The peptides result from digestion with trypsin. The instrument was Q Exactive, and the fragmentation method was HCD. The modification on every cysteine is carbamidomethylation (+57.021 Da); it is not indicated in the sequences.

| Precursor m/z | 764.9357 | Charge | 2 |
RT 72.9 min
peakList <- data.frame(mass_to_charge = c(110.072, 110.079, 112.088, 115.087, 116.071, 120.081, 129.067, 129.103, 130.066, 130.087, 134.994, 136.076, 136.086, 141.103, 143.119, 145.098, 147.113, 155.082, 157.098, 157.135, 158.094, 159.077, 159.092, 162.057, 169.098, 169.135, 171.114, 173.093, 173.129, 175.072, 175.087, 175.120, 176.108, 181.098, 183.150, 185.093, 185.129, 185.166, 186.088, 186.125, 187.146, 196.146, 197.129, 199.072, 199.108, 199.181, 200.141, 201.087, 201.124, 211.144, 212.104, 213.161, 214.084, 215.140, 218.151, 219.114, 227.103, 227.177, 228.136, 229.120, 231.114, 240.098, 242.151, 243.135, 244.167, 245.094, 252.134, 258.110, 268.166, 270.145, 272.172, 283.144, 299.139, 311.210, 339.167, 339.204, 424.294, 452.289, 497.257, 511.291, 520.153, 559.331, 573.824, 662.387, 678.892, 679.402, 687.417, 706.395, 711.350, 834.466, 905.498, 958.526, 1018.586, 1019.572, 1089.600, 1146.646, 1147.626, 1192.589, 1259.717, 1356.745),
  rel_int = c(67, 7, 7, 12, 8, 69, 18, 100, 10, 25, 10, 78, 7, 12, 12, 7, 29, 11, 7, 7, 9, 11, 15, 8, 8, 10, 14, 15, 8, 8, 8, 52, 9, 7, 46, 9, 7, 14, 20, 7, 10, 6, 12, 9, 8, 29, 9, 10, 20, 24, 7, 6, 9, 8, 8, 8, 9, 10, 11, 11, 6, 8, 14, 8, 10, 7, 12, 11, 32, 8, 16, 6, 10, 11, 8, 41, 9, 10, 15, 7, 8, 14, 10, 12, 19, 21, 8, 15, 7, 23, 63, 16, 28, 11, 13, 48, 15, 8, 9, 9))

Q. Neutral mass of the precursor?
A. Take the m/z, subtract 1.00728, multiply what remains by 2, and you get 1527.857 Da.

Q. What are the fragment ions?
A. 175.12 is y1 +R, 559.33 is y6, 706.40 is y7 +F, 834.47 is y8 +Q, 905.50 is y9 +A, 1018.59 is y10 +I, 1089.60 is y11 +A, 1146.65 is y12 +G, 573.82 is y12 2+, 1259.72 is y13 +L, 678.89 is y14 2+ +P, 173.09 is b2 +AT, 270.15 is b3 +P, 511.29 is b6 +LGA, 158.09 is y1-NH3, 155.08 is b2-H2O, 252.13 is b3-H2O, 145.10 is a2, 242.15 is a3, 186.09 is internal AGG, 268.17 is internal PLG, 339.20 is internal PLGA, 452.29 is internal PLGAI, 112.09 is Imm-R-NH3, 120.08 is Imm-F

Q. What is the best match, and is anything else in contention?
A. ATPLGAIAQFAAGGKR 99%

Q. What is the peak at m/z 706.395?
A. m/z 706.395 is y7: the last 7 residues (FAAGGKR), charge 1+.

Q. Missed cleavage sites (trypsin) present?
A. 1 left uncut: after K15.